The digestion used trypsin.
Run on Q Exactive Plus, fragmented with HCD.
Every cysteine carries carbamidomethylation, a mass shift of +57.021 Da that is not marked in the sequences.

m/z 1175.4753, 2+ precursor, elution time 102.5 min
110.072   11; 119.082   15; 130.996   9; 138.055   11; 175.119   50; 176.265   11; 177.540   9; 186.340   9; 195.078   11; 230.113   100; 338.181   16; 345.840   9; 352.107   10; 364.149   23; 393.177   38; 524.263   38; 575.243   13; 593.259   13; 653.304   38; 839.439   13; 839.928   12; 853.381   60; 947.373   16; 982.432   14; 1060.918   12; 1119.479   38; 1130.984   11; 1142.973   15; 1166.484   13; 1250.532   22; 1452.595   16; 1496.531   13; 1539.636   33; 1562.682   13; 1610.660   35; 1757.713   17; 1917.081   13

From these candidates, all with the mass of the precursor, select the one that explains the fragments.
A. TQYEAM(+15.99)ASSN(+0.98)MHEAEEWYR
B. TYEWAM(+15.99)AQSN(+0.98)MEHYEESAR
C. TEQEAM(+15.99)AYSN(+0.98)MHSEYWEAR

Answer: A (TQYEAM(+15.99)ASSN(+0.98)MHEAEEWYR). Tally of matched b and y ions: 16 for A, 1 for B and 2 for C.

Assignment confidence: secure
Identified fragments: 175.119 = y1+ +R, 338.181 = y2+ +Y, 524.263 = y3+ +W, 653.304 = y4+ +E, 853.381 = y6+ +AE, 982.432 = y7+ +E, 1119.479 = y8+ +H, 1250.532 = y9+ +M, 1452.595 = y11+ +SN(+0.98), 1539.636 = y12+ +S, 1610.660 = y13+ +A, 1757.713 = y14+ +M(+15.99), 1060.918 = y17++ +YEA, 230.113 = b2+ +TQ, 393.177 = b3+ +Y, 593.259 = b5+ +EA, 575.243 = b5-H2O+, 1166.484 = prec-H2O++, 364.149 = YEA internal, 110.072 = Imm-H